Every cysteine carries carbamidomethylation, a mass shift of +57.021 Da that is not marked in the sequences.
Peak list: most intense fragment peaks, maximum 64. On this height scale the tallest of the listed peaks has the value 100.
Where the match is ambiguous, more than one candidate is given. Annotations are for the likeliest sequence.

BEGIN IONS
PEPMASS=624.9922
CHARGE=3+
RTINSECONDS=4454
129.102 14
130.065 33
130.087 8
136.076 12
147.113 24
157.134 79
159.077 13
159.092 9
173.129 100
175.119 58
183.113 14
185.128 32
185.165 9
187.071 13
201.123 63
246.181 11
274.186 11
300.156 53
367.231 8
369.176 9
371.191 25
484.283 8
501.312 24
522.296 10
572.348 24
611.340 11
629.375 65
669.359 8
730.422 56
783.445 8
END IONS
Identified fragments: 157.134 [a2], 159.077 [int(TG)], 173.129 [int(LS-CO)], 175.119 [y1], 183.113 [int(LS-H2O)], 185.128 [b2], 187.071 [int(DA)], 201.123 [int(LS)], 274.186 [y2], 300.156 [b3], 371.191 [b4], 484.283 [b5], 501.312 [y4], 572.348 [y5], 629.375 [y6], 730.422 [y7], 783.445 [y8-H2O]
Proposed peptide: ALDALSLSGDEATGANIVR [99%]
Elemental formula: C78H133N23O30
Precursor mass error: -2.2 ppm
Matched intensity: 80%

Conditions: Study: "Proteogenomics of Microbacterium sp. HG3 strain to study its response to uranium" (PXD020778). Sample organism: Microbacterium sp. Sample details: strain: HG3. Proteins were digested with trypsin. Data were collected on Q Exactive HF.